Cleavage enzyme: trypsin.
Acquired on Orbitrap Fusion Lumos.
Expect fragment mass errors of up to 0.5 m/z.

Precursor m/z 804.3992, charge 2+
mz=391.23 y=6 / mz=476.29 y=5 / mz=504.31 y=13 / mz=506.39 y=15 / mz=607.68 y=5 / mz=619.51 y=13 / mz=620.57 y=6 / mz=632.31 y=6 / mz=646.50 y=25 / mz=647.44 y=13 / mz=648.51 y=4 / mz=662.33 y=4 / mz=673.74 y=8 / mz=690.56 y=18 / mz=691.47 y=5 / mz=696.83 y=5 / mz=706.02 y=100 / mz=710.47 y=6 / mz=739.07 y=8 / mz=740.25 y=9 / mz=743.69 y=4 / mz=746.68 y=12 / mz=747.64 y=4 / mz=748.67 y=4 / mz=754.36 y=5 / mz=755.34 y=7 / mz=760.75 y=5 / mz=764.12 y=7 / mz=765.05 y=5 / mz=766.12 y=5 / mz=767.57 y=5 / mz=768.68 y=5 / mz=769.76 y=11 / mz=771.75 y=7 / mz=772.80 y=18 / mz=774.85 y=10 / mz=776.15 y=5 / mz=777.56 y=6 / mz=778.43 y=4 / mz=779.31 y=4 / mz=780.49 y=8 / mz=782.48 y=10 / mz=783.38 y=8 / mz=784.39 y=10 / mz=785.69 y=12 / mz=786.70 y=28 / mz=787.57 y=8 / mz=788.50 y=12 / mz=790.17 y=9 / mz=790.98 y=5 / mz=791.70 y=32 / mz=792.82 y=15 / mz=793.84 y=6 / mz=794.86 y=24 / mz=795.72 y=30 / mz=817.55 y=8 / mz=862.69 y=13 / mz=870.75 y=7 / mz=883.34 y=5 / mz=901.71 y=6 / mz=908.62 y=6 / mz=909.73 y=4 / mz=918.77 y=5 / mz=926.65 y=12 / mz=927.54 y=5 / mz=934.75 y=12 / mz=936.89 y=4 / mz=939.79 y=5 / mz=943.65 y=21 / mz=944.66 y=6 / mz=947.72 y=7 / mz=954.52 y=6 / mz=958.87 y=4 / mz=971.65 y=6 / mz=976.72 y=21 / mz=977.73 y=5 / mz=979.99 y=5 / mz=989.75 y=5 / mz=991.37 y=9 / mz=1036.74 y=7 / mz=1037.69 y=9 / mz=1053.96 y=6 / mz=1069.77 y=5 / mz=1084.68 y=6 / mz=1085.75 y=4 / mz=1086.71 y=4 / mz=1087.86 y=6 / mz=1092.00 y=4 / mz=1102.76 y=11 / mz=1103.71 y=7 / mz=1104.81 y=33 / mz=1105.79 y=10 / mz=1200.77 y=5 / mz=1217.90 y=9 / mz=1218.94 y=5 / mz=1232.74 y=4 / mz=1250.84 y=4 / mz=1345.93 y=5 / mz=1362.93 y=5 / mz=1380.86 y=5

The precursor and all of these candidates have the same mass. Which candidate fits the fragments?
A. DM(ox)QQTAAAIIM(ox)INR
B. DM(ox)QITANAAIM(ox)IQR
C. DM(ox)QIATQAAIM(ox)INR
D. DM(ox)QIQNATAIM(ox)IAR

The answer is D. Per candidate, the matched b and y ions number 8 for A, 9 for B, 8 for C and 19 for D.

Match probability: 99%
Annotated peaks:
| m/z | ion |
|---|---|
| 391.23 | b3 |
| 504.31 | b4 |
| 506.39 | y4 |
| 619.51 | y5 |
| 620.57 | y5 iso1 |
| 632.31 | b5 |
| 690.56 | y6 |
| 691.47 | y6 iso1 |
| 746.68 | b6 |
| 747.64 | b6 iso1 |
| 791.70 | y7 |
| 792.82 | y7 iso1 |
| 795.72 | parent-H2O++ |
| 817.55 | b7 |
| 862.69 | y8 |
| 971.65 | b9-H2O |
| 976.72 | y9 |
| 977.73 | y9 iso1 |
| 989.75 | b9 |
| 1084.68 | b10-H2O |
| 1086.71 | y10-H2O |
| 1102.76 | b10 |
| 1103.71 | b10 iso1 |
| 1104.81 | y10 |
| 1105.79 | y10 iso1 |
| 1217.90 | y11 |
| 1218.94 | y11 iso1 |
| 1232.74 | b11-NH3 |
| 1362.93 | b12 |